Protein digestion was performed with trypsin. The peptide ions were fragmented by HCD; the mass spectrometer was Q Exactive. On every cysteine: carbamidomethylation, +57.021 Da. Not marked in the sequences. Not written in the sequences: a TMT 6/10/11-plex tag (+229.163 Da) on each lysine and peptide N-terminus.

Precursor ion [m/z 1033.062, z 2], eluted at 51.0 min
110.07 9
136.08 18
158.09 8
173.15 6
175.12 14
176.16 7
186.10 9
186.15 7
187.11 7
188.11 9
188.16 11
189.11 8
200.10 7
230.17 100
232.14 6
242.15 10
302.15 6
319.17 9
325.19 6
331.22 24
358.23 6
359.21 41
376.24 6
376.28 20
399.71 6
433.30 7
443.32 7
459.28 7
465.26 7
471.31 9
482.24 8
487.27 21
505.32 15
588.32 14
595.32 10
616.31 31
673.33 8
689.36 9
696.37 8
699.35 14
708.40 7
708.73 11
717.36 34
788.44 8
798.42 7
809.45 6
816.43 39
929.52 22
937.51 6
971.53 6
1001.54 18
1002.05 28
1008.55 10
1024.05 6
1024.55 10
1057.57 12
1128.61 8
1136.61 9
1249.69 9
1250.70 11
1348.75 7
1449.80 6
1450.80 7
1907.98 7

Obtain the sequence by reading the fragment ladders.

Converting the precursor at m/z 1033.062 (2+) to neutral mass gives 2064.109 Da.

Reading the y ions from the C-terminus, with water plus a proton (19.018) as the start:
y1 175.12: +156.10 = R
y2 232.14: +57.02 = G
y3 319.17: +87.03 = S
y4 482.24: +163.07 = Y
y5 595.32: +113.08 = L/I
y6 696.37: +101.05 = T
y7 809.45: +113.08 = L/I
y8 937.51: +128.06 = Q
y9 1008.55: +71.04 = A
y10 1136.61: +128.06 = Q
y11 1249.69: +113.08 = L/I
y12 1348.75: +99.06 = V
y13 1449.80: +101.05 = T
MH+ exceeds the last y ion by 615.32, corresponding to a gap (residues unknown)

Reading the b ions from the N-terminus, with a proton (1.007) as the start:
b1 359.21: +358.20 = E with the terminal +229.16
b2 487.27: +128.06 = Q
b3 616.31: +129.04 = E
b4 717.36: +101.05 = T
b5 816.43: +99.07 = V
b6 929.52: +113.09 = L/I
b7 1057.57: +128.05 = Q
b8 1128.61: +71.04 = A

Peptide match EQETVLQAQLTLYSGR; calc. mass 2064.105 Da. Telling L from I takes more than these masses.

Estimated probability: 99%
Ion assignments:
immonium Y: 136.08
y1-NH3: 158.09
y1: 175.12
QA internal: 200.10
cleaved tag: 230.17
y2: 232.14
LQ internal: 242.15
y3-NH3: 302.15
y3: 319.17
a1: 331.22
b1: 359.21
a2: 459.28
y4: 482.24
b2: 487.27
a3: 588.32
y5: 595.32
b3: 616.31
a4: 689.36
y6: 696.37
b4-H2O: 699.35
b4: 717.36
a5: 788.44
b5-H2O: 798.42
y7: 809.45
b5: 816.43
b6: 929.52
y8: 937.51
y9: 1008.55
prec-H2O^2: 1024.05
prec-NH3^2: 1024.55
b7: 1057.57
b8: 1128.61
y10: 1136.61
y11: 1249.69
y11 M+1: 1250.70
y12: 1348.75
y13: 1449.80
y13 M+1: 1450.80